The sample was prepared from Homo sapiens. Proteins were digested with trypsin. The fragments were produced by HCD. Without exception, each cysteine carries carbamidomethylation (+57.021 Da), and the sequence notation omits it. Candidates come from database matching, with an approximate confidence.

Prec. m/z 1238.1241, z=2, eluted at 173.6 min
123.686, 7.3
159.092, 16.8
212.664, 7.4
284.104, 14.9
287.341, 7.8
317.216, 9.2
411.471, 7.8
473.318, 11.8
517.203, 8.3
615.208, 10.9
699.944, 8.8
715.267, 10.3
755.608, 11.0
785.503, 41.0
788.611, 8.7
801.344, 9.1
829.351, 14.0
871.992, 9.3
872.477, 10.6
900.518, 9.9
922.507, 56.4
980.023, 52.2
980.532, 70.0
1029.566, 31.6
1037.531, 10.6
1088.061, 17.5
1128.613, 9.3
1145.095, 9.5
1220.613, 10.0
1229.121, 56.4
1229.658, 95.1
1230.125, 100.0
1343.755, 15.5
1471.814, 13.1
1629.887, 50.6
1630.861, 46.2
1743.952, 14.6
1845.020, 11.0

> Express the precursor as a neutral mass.
2474.234 Da, obtained as 2 × (m/z − 1.00728).

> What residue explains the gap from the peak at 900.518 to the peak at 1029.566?
Gap: 129.048 | Match: glutamate (E) | Residue mass: 129.043

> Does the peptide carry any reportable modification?
Yes, namely deamidation on N5.

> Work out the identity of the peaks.
317.216 → y3 +GLK
473.318 → y4 +R
785.503 → y7 +QLA
900.518 → y8 +D
1029.566 → y9 +E
1471.814 → y13
1629.887 → y15 +GT
871.992 → y16^2 +L
922.507 → y17^2 +T
980.023 → y18^2 +N(deam)
1037.531 → y19^2 +D
1088.061 → y20^2 +T
1145.095 → y21^2 +N
517.203 → b4
284.104 → b2-NH3
615.208 → b5-NH3
715.267 → b6-H2O
829.351 → b7-NH3
1229.121 → precursor-H2O^2
159.092 → imm W
980.532 → y18^2+i

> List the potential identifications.
WNTDN(deam)TLGTEITVEDQLARGLK 0.99